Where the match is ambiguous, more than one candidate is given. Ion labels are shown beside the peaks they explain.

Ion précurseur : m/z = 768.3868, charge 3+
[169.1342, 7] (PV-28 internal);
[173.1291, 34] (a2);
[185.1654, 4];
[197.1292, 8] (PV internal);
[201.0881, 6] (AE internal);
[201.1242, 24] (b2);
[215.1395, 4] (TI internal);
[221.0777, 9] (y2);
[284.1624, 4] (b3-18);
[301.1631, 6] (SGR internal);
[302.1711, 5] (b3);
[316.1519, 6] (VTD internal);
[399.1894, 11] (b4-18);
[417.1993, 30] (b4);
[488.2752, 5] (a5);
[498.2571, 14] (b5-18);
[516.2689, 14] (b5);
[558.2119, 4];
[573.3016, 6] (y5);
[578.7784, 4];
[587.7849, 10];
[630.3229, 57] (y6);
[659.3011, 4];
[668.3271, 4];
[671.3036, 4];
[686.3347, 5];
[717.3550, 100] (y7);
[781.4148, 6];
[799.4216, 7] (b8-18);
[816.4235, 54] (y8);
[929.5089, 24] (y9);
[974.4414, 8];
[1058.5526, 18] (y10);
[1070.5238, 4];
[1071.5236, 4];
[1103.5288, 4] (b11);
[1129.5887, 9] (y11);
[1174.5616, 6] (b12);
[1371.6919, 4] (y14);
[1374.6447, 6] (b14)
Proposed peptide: TVTDVSTIDGNAAELVSGRPVSD - 95% or TVTDVSTIDGNAAELVSGPRVSD - 5%
These differ by one swap of neighbours.
Modified residues: none; Formula: C95H159N27O39; Calculated monoisotopic mass: 2302.1288 Da; Mass error: +4.2 ppm; Bond coverage: 14 of 22; Precursor neutral mass: 2302.139 Da; Stretches of unproven order: T1-V2, S6-D9, G10-N11, R19-V21, S22-D23

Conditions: The biological material was derived from Homo sapiens. MS2 fragmentation method: HCD.